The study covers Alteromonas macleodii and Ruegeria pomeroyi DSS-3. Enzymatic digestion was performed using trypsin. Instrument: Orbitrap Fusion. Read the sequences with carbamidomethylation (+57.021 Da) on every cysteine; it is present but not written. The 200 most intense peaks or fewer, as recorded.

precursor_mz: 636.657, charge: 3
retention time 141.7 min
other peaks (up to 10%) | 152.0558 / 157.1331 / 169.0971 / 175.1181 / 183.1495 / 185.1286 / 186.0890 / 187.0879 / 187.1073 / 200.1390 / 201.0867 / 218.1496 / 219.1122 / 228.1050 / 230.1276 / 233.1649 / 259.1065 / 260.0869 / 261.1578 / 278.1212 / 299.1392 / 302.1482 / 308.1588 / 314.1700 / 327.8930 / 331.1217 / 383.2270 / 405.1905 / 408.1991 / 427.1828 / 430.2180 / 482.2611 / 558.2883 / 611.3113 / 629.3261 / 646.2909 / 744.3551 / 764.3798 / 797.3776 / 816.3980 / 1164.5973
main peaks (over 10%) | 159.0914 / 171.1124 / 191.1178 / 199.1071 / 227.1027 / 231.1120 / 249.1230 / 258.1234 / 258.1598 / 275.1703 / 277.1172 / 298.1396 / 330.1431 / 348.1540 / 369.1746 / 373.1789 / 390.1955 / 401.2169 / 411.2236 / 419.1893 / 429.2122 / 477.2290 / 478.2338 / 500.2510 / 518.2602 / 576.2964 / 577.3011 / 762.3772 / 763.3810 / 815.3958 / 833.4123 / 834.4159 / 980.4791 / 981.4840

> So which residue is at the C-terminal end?
Lysine [K].

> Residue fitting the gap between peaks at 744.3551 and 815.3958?
The step is 71.0407; alanine (A) has residue mass 71.0371 and matches it.

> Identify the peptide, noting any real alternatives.
EFAVAPEALFAWVSDGAK (firm)

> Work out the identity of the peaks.
- 218.1496: y2
- 275.1703: y3
- 390.1955: y4
- 477.2290: y5
- 576.2964: y6
- 762.3772: y7
- 833.4123: y8
- 980.4791: y9
- 1164.5973: y11
- 277.1172: b2
- 348.1540: b3
- 518.2602: b5
- 744.3551: b7
- 815.3958: b8
- 200.1390: y2-H2O
- 187.0879: y4-NH3^2
- 558.2883: y6-H2O
- 373.1789: y7-NH3^2
- 259.1065: b2-H2O
- 330.1431: b3-H2O
- 429.2122: b4-H2O
- 500.2510: b5-H2O
- 797.3776: b8-H2O
- 249.1230: a2
- 157.1331: int AL-CO
- 169.0971: int AP
- 171.1124: int AV
- 185.1286: int AL
- 187.1073: int VS
- 191.1178: int FA-CO
- 199.1071: int PE-CO
- 201.0867: int EA
- 219.1122: int FA
- 227.1027: int PE
- 230.1276: int AW-CO
- 233.1649: int LF-CO
- 258.1234: int AW
- 260.0869: int SDG
- 261.1578: int LF
- 298.1396: int APE
- 314.1700: int EAL
- 331.1217: int SDGA
- 369.1746: int APEA
- 405.1905: int FAW
- 411.2236: int PEAL
- 629.3261: int PEALFA
- 159.0914: W immonium
- 228.1050: int PE iso1
- 278.1212: b2 iso1
- 430.2180: b4-H2O iso1
- 478.2338: y5 iso1
- 577.3011: y6 iso1
- 763.3810: y7 iso1
- 764.3798: y7 iso2
- 816.3980: b8 iso1
- 834.4159: y8 iso1
- 981.4840: y9 iso1

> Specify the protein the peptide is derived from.
Aha1 domain protein (SPO3351, Q5LN61, Ruegeria pomeroyi), residues 9 to 26.

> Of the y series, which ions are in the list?
y2, y3, y4, y5, y6, y7, y8, y9 and y11.

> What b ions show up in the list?
b2, b3, b5, b7 and b8.

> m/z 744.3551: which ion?
m/z: 744.3551 | Ion: b7 | Description: the first 7 residues (EFAVAPE), charge 1+